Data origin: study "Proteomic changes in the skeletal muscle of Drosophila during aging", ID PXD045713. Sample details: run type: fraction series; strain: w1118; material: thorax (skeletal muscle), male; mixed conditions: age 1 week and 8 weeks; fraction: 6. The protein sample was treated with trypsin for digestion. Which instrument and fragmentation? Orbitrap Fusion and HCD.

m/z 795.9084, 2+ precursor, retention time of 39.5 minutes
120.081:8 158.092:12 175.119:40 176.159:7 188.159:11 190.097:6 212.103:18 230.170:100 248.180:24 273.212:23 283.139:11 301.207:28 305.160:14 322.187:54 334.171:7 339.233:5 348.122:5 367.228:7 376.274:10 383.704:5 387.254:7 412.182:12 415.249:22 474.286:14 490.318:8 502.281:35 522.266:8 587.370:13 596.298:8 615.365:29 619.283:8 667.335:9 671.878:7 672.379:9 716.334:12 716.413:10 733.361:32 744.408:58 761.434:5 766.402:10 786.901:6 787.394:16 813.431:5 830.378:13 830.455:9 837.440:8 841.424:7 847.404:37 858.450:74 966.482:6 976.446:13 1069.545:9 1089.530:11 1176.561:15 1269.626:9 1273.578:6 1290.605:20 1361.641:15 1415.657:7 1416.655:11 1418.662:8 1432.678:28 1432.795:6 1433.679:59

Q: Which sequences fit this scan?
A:
1) [TMT6plex]-ANSLENPNAEFR - 0.99

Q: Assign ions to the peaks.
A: {"imm. F": 120.08, "y_1-NH3": 158.09, "y_1": 175.12, "NP internal": 212.10, "tag ion": 230.17, "a_1": 273.21, "PNA internal": 283.14, "b_1": 301.21, "y_2-NH3": 305.16, "y_2": 322.19, "a_2": 387.25, "PNAE internal": 412.18, "b_2": 415.25, "a_3": 474.29, "b_3": 502.28, "y_4": 522.27, "a_4": 587.37, "b_4": 615.37, "y_5-NH3": 619.28, "y_6-NH3": 716.33, "a_5": 716.41, "y_6": 733.36, "b_5": 744.41, "parent-H2O^2": 786.90, "parent-NH3^2": 787.39, "y_7-NH3": 830.38, "a_6": 830.46, "b_6-NH3": 841.42, "y_7": 847.40, "b_6": 858.45, "y_8": 976.45, "b_8": 1069.55, "y_9": 1089.53, "y_10": 1176.56, "b_10": 1269.63, "y_11-NH3": 1273.58, "y_11": 1290.61}

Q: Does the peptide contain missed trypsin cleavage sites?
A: Zero.

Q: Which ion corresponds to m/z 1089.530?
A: That's y_9 at m/z 1089.530, in other words the last 9 residues (LENPNAEFR), charge 1+.

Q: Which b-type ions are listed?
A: b1, b2, b3, b4, b5, b6, b8 and b10.

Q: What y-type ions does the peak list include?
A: y1, y2, y4, y6, y7, y8, y9, y10 and y11.